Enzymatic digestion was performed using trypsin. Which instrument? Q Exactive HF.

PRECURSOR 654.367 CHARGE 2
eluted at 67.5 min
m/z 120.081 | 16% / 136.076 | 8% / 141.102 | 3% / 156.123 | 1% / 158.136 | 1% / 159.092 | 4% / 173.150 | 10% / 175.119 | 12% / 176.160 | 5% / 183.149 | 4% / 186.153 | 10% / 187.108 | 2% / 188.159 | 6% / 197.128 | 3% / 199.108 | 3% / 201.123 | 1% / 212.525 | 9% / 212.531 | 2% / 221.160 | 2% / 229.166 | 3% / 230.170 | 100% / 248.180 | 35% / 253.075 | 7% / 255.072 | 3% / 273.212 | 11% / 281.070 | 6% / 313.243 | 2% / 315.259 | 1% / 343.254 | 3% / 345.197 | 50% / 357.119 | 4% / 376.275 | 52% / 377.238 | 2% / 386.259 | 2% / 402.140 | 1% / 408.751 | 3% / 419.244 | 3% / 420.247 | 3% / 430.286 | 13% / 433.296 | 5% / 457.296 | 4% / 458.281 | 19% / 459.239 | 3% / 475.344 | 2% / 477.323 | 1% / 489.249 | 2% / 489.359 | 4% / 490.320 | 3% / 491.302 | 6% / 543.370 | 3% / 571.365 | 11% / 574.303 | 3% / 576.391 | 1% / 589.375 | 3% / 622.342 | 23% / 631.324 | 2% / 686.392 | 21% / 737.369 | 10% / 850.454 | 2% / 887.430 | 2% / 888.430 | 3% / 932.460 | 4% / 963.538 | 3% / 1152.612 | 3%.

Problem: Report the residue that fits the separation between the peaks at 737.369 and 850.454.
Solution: The distance between the peaks is 113.085, which fits the residue mass of leucine or isoleucine (L/I), 113.084.

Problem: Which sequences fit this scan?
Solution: [TMT6plex]-DILN[Deamidated]MDK[TMT6plex]
Match confidence: near certain

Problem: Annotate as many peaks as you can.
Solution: 230.170 cleaved tag; 345.197 b1+; 376.275 y1+; 430.286 a2+; 458.281 b2+; 491.302 y2+; 543.370 a3+; 571.365 b3+; 622.342 y3+; 686.392 b4+; 737.369 y4+; 850.454 y5+; 932.460 b6+; 963.538 y6+

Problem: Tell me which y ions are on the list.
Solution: y1, y2, y3, y4, y5 and y6.

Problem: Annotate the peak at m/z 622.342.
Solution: You are looking at y3+ at m/z 622.342, which corresponds to the last 3 residues (MDK), charge 1+.